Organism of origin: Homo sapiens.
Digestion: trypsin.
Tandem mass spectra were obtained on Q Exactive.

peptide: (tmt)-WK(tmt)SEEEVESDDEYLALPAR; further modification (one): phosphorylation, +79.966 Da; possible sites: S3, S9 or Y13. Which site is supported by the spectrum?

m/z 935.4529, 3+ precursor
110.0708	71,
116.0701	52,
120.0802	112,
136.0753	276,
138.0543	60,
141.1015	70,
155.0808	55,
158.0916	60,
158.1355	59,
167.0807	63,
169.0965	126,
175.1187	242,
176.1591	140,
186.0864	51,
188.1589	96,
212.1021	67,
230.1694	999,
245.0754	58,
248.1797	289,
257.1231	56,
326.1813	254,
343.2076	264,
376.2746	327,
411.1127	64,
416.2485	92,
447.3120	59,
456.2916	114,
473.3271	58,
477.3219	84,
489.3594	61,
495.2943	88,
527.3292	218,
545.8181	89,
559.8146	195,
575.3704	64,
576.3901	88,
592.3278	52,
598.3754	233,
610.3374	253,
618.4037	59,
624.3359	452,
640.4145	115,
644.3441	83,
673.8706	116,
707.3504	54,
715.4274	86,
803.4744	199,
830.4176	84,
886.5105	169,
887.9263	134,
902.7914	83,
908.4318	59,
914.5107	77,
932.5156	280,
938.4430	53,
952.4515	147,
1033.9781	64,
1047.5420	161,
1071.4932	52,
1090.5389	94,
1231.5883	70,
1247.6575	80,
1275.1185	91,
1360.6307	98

There is a fit between y7 at 803.4744, y8 at 932.5156 and y9 at 1047.5420 and S9, and none between y7 at 803.4744, y8 at 932.5156 and y9 at 1047.5420 and Y13. b5(2+) at 559.8146, b6(2+) at 624.3359 and b7(2+) at 673.8706 can be explained by S9 but not by S3. With the modification at S9, the peptide reads (tmt)-WK(tmt)SEEEVES(ph)DDEYLALPAR.

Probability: 99%
Assignments: 136.0753 immonium Y; 141.1015 int PA-CO; 158.0916 y1-NH3; 169.0965 int PA; 175.1187 y1; 230.1694 whole tag; 245.0754 int DE; 326.1813 y3-NH3; 343.2076 y3; 416.2485 b1; 456.2916 y4; 495.2943 b4(2+); 527.3292 y5; 559.8146 b5(2+); 624.3359 b6(2+); 640.4145 y6; 673.8706 b7(2+); 803.4744 y7; 830.4176 b10-H3PO4(2+); 887.9263 b11-H3PO4(2+); 902.7914 p-H3PO4(3+); 914.5107 y8-H2O; 932.5156 y8; 952.4515 b12-H3PO4(2+); 1033.9781 b13-H3PO4(2+); 1047.5420 y9; 1247.6575 b6; 1360.6307 y12-H3PO4